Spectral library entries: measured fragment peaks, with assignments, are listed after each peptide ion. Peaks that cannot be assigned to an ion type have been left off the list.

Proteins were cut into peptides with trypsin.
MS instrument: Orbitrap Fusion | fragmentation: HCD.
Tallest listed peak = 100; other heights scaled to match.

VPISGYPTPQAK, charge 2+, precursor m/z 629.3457
129.102 19 y1-H2O
130.086 7 y1-NH3
136.076 14 Y immonium
147.113 12 y1
169.134 37 a2
183.149 66 internal PI-CO
197.129 42 b2
211.145 34 internal PI
218.150 21 y2
226.119 21 internal PQ
297.158 15 internal PQA
298.177 20 internal PIS
443.262 89 y4
518.262 19 internal PISGY
579.812 26 y11(2+)
641.363 85 y6
804.423 22 y7
861.447 38 y8
948.480 100 y9
1061.566 34 y10
Estimated confidence: 0.99

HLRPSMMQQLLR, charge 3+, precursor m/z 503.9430
175.119 54 y1
288.205 19 y2
296.172 22 b5(2+)
361.692 28 b6(2+)
401.287 27 y3
427.213 24 b7(2+)
491.242 27 b8(2+)
498.268 48 precursor-NH3(3+)
529.347 50 y4
555.272 37 b9(2+)
591.335 22 b5
630.341 22 y10(2+)
630.842 26 y10(2+)+i
640.378 20 y5-NH3
657.406 46 y5
678.370 21 y11-NH3(2+)
686.881 100 y11(2+)
694.385 20 a6
722.376 42 b6
788.445 27 y6
853.420 30 b7
981.485 23 b8
1103.572 28 y9
Estimated confidence: 0.99